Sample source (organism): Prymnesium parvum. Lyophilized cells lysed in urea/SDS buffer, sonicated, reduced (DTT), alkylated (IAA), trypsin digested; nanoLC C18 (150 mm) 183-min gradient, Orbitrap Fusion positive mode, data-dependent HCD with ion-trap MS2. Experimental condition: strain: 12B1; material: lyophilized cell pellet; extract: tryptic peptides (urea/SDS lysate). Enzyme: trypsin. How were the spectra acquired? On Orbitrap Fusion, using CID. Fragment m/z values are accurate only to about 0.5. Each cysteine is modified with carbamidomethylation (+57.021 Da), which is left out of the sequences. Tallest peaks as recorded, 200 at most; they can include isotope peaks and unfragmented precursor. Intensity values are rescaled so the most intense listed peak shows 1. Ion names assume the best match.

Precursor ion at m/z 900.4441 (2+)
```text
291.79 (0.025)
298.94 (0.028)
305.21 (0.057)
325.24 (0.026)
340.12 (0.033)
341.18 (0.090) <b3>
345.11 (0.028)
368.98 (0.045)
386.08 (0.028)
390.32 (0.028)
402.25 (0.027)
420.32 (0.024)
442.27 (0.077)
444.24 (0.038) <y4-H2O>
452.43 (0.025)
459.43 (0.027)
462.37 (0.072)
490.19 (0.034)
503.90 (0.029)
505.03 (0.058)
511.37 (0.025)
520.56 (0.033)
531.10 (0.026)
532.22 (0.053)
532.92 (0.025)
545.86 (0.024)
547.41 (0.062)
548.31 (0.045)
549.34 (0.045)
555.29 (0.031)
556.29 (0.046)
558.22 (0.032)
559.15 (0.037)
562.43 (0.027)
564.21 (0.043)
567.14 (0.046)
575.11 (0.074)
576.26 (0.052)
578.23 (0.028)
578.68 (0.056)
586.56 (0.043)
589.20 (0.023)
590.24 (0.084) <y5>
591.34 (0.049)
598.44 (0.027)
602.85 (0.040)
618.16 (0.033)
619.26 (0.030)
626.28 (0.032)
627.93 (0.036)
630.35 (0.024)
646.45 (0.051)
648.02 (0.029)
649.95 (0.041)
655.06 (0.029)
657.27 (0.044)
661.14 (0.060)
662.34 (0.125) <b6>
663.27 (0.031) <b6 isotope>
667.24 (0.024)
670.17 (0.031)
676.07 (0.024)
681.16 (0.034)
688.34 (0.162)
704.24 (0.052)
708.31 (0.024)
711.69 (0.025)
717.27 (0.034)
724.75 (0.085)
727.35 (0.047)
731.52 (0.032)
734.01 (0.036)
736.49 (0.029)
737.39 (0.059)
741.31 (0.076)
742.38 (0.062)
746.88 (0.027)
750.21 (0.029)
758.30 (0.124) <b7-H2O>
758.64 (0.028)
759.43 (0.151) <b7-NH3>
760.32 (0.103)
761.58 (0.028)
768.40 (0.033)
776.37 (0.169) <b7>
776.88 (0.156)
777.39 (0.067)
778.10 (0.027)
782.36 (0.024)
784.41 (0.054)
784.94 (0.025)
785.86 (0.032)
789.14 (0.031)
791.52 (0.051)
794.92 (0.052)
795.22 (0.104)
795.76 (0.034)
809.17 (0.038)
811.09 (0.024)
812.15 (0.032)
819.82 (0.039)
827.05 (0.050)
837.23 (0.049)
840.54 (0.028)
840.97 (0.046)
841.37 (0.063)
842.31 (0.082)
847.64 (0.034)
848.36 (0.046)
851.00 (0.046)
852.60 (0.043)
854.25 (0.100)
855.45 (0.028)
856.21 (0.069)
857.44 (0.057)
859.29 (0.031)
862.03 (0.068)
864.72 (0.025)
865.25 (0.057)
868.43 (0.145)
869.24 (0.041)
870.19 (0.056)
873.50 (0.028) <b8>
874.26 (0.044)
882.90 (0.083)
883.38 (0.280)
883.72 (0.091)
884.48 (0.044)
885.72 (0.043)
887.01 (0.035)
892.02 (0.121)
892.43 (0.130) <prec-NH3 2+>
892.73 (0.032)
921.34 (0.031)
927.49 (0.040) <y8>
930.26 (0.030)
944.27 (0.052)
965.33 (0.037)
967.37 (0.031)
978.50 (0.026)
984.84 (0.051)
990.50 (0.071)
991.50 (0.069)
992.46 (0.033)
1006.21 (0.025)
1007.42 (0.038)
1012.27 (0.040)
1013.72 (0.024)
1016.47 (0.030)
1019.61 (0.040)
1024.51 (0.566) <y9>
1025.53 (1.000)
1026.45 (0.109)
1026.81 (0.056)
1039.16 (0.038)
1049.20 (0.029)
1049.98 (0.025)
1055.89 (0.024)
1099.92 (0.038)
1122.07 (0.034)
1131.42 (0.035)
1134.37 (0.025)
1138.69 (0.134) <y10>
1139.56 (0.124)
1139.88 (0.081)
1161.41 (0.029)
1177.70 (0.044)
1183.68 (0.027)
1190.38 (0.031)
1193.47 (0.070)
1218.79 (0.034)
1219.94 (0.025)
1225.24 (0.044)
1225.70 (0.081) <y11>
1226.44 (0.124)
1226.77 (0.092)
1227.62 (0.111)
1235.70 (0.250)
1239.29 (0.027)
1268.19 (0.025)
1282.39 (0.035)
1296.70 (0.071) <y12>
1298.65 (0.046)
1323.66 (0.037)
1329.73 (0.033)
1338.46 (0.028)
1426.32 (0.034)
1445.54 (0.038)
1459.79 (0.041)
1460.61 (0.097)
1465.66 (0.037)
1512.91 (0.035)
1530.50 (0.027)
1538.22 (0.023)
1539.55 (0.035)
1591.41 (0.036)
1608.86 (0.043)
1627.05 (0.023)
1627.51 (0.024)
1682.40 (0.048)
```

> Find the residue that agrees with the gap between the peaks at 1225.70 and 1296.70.
The distance between the peaks is 71.00, which fits the residue mass of alanine (A), 71.04.

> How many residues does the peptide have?
Peptide length = 16 residues.

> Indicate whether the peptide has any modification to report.
No, none.

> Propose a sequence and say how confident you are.
1. VLQYASNPSSYQSTVR	99%

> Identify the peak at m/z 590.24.
m/z: 590.24 | Ion: y5 | Description: the last 5 residues (QSTVR), charge 1+

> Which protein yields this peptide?
Uncharacterized protein (AB1Y20_010747, A0AB34ISD4), residues 91 to 106.

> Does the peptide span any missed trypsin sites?
There are none.